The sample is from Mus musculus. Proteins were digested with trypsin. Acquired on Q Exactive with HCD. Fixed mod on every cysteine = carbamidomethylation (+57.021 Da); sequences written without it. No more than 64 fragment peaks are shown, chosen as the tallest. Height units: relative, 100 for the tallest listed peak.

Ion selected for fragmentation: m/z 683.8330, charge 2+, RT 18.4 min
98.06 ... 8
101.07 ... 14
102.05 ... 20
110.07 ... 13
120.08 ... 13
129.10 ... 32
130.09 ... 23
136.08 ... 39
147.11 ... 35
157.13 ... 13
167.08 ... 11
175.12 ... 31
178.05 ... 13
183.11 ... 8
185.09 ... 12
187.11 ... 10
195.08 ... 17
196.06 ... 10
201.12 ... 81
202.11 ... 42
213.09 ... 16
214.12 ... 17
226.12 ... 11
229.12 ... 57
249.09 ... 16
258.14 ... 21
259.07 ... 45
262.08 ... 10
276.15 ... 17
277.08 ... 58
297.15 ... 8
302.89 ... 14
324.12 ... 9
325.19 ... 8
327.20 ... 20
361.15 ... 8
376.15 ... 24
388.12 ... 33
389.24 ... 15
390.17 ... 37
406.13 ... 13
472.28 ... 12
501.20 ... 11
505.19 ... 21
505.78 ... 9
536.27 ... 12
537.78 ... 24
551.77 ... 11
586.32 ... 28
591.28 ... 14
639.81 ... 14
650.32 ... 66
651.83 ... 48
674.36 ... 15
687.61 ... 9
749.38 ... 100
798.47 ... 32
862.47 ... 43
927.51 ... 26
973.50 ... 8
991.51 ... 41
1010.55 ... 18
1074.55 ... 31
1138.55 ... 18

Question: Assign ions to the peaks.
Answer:
- 147.11: y1+
- 276.15: y2+
- 389.24: y3+
- 536.27: y4+
- 650.32: y5+
- 749.38: y6+
- 862.47: y7+
- 991.51: y8+
- 1138.55: y9+
- 229.12: b2+
- 376.15: b3+
- 505.19: b4+
- 129.10: y1-H2O+
- 130.09: y1-NH3+
- 258.14: y2-H2O+
- 472.28: y4-CH4SO+
- 586.32: y5-CH4SO+
- 798.47: y7-CH4SO+
- 927.51: y8-CH4SO+
- 973.50: y8-H2O+
- 1074.55: y9-CH4SO+
- 201.12: a2+
- 651.83: p-CH4SO++
- 327.20: int IVN
- 361.15: int VNM[Oxidation]
- 388.12: int EM[Oxidation]E-H2O
- 390.17: int M[Oxidation]EI
- 406.13: int EM[Oxidation]E
- 102.05: Imm-E

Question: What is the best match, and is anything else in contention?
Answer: VEM[Oxidation]EIVNM[Oxidation]LEK - 99%

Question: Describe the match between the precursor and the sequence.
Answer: Compared with the calculated m/z (683.8333), the error amounts to -0.4 ppm.